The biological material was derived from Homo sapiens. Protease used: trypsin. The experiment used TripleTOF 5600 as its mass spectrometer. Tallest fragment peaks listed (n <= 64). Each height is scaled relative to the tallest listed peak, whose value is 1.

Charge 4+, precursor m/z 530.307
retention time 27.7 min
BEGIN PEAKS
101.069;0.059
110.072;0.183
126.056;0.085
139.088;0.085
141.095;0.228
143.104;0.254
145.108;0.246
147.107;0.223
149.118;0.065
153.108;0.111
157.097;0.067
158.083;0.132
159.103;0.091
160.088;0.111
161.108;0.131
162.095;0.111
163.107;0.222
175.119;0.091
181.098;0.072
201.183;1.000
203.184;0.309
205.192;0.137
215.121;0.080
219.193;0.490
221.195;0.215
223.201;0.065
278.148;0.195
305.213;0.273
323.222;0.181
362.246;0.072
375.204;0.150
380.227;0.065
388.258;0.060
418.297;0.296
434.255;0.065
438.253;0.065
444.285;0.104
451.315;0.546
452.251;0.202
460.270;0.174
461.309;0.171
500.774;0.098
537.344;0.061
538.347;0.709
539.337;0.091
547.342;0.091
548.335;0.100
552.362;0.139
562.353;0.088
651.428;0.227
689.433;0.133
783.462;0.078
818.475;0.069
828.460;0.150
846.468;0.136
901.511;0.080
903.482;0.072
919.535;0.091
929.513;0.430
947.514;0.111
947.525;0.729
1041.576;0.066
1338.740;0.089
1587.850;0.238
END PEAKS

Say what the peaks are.
451.315  y1
538.347  y2
651.428  y3
461.309  b1
380.227  b4(2+)
846.468  b5
947.525  b6
828.460  b5-18
929.513  b6-18
818.475  a5
101.069  immonium Q
305.213  cleaved tag

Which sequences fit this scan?
[+304.2054]-RPSNSTPPPTQLSK[+304.2054] [very high, 99%]

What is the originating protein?
Serine/threonine-protein phosphatase 2A 56 kDa regulatory subunit delta isoform (PPP2R5D, Q14738), residues 58 to 71.

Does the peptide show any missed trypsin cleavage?
None were missed.

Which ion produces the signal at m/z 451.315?
m/z 451.315 is labelled y1, which refers to the last residue (K), charge 1+.

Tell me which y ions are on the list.
y1, y2 and y3.